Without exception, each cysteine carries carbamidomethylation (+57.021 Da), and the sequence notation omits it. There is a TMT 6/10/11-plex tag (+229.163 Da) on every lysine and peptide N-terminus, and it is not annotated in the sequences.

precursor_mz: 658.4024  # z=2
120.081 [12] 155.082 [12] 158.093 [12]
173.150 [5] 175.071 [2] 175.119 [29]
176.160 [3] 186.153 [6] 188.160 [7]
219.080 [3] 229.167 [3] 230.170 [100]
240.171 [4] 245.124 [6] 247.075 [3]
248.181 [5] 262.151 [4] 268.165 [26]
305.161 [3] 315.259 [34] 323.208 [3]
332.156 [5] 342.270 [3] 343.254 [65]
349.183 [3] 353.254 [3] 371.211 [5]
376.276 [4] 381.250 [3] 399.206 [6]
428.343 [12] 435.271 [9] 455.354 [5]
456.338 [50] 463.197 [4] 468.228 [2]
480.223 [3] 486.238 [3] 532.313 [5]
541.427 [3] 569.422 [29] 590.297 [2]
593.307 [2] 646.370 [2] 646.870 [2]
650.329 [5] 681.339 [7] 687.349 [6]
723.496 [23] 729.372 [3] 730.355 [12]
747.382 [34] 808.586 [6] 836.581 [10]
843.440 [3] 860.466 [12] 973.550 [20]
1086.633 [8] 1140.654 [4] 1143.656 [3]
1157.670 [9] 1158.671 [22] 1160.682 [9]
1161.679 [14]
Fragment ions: 175.119 = y1+ +R | 262.151 = y2+ +S | 349.183 = y3+ +S | 480.223 = y4+ +M | 593.307 = y5+ +L | 650.329 = y6+ +G | 747.382 = y7+ +P | 860.466 = y8+ +L | 973.550 = y9+ +I | 343.254 = b1+ +L | 456.338 = b2+ +I | 569.422 = b3+ +L | 723.496 = b5+ +PG | 836.581 = b6+ +L | 158.093 = y1-NH3+ | 245.124 = y2-NH3+ | 332.156 = y3-NH3+ | 463.197 = y4-NH3+ | 729.372 = y7-H2O+ | 730.355 = y7-NH3+ | 843.440 = y8-NH3+ | 315.259 = a1+ | 428.343 = a2+ | 541.427 = a3+ | 808.586 = a6+ | 155.082 = internal-PG | 175.071 = internal-SS | 219.080 = internal-MS | 268.165 = internal-LPG | 381.250 = internal-ILPG | 399.206 = internal-PGLM | 486.238 = internal-PGLMS | 230.170 = intact tag
Leading candidate: LILPGLMSSR
ID confidence: 0.99
Modified residues: only the fixed ones
Formula: C56[13C]4H107N14[15N]O15S
Calculated mass: 1314.7896 Da
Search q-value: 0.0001
Protein match: Methanethiol oxidase (Selenbp2, A0A0R4J135)
Taxon: Mus musculus
Residues whose order the peaks leave open: none

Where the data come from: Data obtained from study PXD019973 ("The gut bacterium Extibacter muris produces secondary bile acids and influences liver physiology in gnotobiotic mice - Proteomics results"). In terms of species, the sample is from Mus musculus. Protein digestion was performed with trypsin. Measurements were performed with Q Exactive HF as the instrument.